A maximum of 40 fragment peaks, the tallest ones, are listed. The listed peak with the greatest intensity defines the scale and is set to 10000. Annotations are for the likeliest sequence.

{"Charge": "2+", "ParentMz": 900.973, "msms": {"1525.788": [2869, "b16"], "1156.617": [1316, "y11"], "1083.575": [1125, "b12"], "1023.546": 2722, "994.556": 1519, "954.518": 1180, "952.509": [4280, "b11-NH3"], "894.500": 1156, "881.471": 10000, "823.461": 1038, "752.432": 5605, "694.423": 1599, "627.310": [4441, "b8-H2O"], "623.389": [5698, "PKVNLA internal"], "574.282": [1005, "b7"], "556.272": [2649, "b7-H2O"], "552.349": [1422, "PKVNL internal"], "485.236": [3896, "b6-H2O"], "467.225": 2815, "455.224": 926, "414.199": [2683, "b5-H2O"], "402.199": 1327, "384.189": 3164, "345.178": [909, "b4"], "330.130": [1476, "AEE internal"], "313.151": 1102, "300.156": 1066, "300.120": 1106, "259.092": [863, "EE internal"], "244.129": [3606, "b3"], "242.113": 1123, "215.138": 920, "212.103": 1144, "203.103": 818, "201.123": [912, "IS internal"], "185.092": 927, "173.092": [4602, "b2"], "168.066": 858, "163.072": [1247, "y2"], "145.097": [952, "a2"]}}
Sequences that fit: {"TAATSAAAPKVNLAEEISG": 0.90}
Mods: none
Formula: C76H129N21O29
Monoisotopic mass: 1799.9265 Da
Explained intensity: 52%
Bond coverage: 8 of 18
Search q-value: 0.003
From protein: Biotin carboxyl carrier protein of acetyl-CoA carboxylase (accB, A0AAI8BGU2)
Protein's organism: Francisella tularensis

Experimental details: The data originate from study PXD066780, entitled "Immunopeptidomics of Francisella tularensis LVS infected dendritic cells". MHC-II (I-Ab) complexes were immunoprecipitated with Y-3P antibody, acid-eluted and cleaned by SCX and C18 solid-phase extraction. Bacterial pellets were lysed in SDC and digested with Lys-C/trypsin. Nano-LC C18 reversed phase with positive-mode HCD DDA on a Q Exactive. Keep in mind that nobody digested this sample with a protease before measuring it. Instrument of acquisition: Q Exactive.